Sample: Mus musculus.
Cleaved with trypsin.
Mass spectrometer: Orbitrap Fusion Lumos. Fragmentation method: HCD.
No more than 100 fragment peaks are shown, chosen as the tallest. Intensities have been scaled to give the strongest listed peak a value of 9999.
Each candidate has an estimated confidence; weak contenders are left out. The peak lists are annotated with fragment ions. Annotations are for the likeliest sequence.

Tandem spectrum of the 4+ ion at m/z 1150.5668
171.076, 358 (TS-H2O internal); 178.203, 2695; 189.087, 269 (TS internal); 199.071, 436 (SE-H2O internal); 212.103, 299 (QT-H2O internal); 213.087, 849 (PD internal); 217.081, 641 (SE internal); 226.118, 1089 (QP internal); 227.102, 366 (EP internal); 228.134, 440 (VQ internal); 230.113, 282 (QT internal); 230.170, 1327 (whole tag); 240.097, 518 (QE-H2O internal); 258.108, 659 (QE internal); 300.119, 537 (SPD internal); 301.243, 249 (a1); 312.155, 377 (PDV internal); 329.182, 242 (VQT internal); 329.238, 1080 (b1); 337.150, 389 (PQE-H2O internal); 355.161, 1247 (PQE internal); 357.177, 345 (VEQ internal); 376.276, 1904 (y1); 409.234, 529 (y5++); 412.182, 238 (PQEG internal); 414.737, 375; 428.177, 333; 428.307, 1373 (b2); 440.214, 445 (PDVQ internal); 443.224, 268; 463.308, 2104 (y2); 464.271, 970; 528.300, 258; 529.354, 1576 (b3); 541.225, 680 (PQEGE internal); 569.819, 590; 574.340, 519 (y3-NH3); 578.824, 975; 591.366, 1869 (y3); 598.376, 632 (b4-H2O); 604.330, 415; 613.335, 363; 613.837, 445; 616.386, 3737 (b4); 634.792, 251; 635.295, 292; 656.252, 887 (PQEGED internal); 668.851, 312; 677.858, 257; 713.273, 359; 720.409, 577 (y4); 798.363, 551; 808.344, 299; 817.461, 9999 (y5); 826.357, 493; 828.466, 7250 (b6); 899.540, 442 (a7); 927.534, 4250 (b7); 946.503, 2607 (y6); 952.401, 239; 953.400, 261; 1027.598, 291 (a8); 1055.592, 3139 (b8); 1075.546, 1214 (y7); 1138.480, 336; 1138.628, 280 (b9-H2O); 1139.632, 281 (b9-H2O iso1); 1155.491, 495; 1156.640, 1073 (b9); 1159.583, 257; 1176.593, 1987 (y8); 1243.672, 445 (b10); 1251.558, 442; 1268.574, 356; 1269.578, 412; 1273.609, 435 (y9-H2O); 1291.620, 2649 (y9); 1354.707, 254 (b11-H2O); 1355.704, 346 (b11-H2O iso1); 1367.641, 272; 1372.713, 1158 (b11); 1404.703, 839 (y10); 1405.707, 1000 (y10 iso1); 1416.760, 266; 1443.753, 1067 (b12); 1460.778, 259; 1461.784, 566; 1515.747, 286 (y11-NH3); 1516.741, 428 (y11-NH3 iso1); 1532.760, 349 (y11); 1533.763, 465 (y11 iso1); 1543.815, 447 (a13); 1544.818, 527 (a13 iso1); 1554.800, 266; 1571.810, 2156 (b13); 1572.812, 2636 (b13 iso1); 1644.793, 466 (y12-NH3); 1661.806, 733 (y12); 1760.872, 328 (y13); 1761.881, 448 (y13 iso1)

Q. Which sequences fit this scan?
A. [TMT6plex]-VVTSPDVQTSEAQPQEGEDGLGSANLVEQLDTEEPEQSK[TMT6plex]
Confidence: 99%
Not ruled out: none in contention

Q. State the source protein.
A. Small ribosomal subunit protein mS27 (Mrps27, Q8BK72), residues 289 to 327.

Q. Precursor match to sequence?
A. The error is -0.4 ppm relative to the theoretical m/z of 1150.5673.